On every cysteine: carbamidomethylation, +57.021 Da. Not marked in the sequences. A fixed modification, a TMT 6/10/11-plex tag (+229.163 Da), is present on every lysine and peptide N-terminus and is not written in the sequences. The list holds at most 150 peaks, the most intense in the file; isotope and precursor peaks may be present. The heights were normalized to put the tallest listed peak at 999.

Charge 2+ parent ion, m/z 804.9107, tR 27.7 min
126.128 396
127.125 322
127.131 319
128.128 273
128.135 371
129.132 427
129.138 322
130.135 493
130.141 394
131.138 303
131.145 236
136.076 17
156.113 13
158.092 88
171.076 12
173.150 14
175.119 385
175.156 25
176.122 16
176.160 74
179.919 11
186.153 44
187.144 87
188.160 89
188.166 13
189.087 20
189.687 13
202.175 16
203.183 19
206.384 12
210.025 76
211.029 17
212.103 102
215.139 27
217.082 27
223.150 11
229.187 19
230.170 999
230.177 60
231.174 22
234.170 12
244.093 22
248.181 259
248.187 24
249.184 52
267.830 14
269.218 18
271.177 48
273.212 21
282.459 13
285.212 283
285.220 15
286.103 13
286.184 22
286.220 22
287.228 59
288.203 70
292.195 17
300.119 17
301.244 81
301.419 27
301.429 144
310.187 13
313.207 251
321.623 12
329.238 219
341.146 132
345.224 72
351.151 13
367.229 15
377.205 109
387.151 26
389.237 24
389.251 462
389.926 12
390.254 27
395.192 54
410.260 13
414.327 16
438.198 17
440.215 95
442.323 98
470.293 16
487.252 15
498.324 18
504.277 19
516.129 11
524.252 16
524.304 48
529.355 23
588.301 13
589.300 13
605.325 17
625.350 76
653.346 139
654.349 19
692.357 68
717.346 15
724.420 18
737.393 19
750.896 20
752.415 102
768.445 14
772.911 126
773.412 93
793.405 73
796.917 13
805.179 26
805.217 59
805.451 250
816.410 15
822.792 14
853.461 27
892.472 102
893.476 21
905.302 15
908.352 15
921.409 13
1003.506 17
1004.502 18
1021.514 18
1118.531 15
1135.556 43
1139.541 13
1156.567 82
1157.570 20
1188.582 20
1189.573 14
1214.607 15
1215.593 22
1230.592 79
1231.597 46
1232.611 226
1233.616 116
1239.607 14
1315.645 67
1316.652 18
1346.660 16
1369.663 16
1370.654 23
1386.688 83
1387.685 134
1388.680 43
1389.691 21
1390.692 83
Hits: {"M[+15.9949]PNEVTSTDTIR": "high, 99%"}
Modified residues: oxidation on M1
Formula: C63[13C]4H114N17[15N]O25S
Bonds covered: 11 of 11
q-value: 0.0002
Ions assigned: 175.119 (y1); 288.203 (y2); 389.251 (y3); 504.277 (y4); 605.325 (y5); 692.357 (y6); 793.405 (y7); 892.472 (y8); 1021.514 (y9); 1135.556 (y10); 1232.611 (y11); 377.205 (b1); 588.301 (b3); 717.346 (b4); 816.410 (b5); 158.092 (y1-NH3); 271.177 (y2-NH3); 487.252 (y4-NH3); 1003.506 (y9-H2O); 1118.531 (y10-NH3); 1214.607 (y11-H2O); 1215.593 (y11-NH3); 410.260 (b2-CH4SO); 524.304 (b3-CH4SO); 653.346 (b4-CH4SO); 752.415 (b5-CH4SO); 853.461 (b6-CH4SO); 1156.567 (b9-CH4SO); 772.911 (precursor-CH4SO²⁺); 341.146 (internal PNE); 440.215 (internal PNEV); 230.170 (whole tag); 126.128 (reporter ion); 127.125 (reporter ion); 127.131 (reporter ion); 128.128 (reporter ion); 128.135 (reporter ion); 129.132 (reporter ion); 129.138 (reporter ion); 130.135 (reporter ion); 130.141 (reporter ion); 131.138 (reporter ion); 131.145 (reporter ion); 176.122 (y1 M+1); 231.174 (whole tag M+1); 390.254 (y3 M+1); 654.349 (b4-CH4SO M+1); 773.412 (precursor-CH4SO²⁺ M+1); 893.476 (y8 M+1); 1004.502 (y9-H2O M+1); 1157.570 (b9-CH4SO M+1); 1233.616 (y11 M+1)

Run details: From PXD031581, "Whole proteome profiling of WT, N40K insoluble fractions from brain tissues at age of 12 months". The specimen is from Mus musculus. enzyme=trypsin. Fragmentation was carried out by HCD, with Q Exactive HF as the instrument.